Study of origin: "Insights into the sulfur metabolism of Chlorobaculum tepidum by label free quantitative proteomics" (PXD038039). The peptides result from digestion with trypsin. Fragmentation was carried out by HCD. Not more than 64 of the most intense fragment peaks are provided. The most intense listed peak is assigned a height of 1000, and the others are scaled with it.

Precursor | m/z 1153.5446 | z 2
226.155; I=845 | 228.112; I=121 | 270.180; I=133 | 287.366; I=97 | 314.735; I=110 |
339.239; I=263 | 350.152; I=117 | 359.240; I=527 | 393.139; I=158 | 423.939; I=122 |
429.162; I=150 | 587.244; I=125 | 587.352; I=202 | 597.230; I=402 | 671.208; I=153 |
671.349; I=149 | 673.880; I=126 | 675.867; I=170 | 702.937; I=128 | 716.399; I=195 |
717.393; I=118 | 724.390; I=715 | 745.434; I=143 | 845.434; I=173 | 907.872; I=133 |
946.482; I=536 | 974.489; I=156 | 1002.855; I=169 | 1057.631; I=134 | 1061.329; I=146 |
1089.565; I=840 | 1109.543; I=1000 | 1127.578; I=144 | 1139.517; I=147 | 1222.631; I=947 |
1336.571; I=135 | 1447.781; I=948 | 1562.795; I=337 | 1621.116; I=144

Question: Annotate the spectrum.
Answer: y3 (359.240); y5 (587.352); y6 (716.399); y7 (845.434); y8 (946.482); y9 (1109.543); y10 (1222.631); y11^2 (675.867); y12 (1447.781); y12^2 (724.390); y13 (1562.795); b4 (429.162); b5-H2O (597.230); PK internal (226.155); PKL internal (339.239)

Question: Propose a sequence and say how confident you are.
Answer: (-17.03)-QETSWEDPKLYTEELDIAR
Certainty: near certain, 99%

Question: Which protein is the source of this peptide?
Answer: Coproporphyrinogen-III oxidase (hemN, Q8KFF5), residues 385 to 403.

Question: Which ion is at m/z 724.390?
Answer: Identity of m/z 724.390: y12^2 - the last 12 residues (PKLYTEELDIAR), charge 2+.